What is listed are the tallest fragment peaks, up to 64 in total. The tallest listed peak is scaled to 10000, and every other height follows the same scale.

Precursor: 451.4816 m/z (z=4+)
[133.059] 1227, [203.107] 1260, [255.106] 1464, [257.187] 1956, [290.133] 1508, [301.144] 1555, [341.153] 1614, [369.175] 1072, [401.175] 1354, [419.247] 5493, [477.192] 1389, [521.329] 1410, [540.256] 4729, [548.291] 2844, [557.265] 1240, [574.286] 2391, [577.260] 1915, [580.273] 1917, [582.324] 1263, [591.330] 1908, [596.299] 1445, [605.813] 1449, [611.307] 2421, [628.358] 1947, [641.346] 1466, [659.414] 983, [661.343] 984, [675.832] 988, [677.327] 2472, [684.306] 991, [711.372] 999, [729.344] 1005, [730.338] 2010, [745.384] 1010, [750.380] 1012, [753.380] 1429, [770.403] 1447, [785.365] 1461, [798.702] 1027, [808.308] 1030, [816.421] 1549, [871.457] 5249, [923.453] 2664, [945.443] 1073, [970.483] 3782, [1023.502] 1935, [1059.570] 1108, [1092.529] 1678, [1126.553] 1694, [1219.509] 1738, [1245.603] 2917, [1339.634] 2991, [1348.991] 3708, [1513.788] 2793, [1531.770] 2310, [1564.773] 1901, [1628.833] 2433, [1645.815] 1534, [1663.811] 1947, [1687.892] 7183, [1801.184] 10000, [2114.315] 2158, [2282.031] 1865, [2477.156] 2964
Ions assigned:
| m/z | ion |
|---|---|
| 419.247 | y3 +LMR |
| 548.291 | y4 +E |
| 677.327 | y5 +E |
| 574.286 | y9^2 |
| 1531.770 | y12 +ERV |
| 1687.892 | y13 +R |
| 401.175 | b3 +DRE |
| 557.265 | b4 +R |
| 770.403 | b6 +VN |
| 970.483 | b8 +EA |
| 1126.553 | b9 +R |
| 1628.833 | b13 |
| 816.421 | y6-NH3 |
| 1513.788 | y12-H2O |
| 255.106 | b2-NH3 |
| 540.256 | b4-NH3 |
| 753.380 | b6-NH3 |
| 684.306 | b11-NH3^2 |
Match: DRERVNEAREELMR
P(correct): 99%
Also possible: none found
Modifications: none | Elemental formula: C71H123N27O26S | Matched intensity: 35% | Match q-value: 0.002 | Observed mass: 1801.897 Da

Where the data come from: Derived from Homo sapiens. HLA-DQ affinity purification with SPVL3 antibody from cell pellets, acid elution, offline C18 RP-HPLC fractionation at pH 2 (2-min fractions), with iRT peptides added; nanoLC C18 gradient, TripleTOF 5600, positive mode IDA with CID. The sample: run type: fraction series; strain: IHW09093; material: HLA-homozygous B lymphoblastoid cells; medium: RPMI with 15% fetal bovine serum and sodium pyruvate; extract: HLA-DQ-bound peptides (SPVL3 antibody affinity eluate); fraction: RP-HPLC fraction 18. Peptides analyzed as is, no protease digest. Recorded on TripleTOF 5600.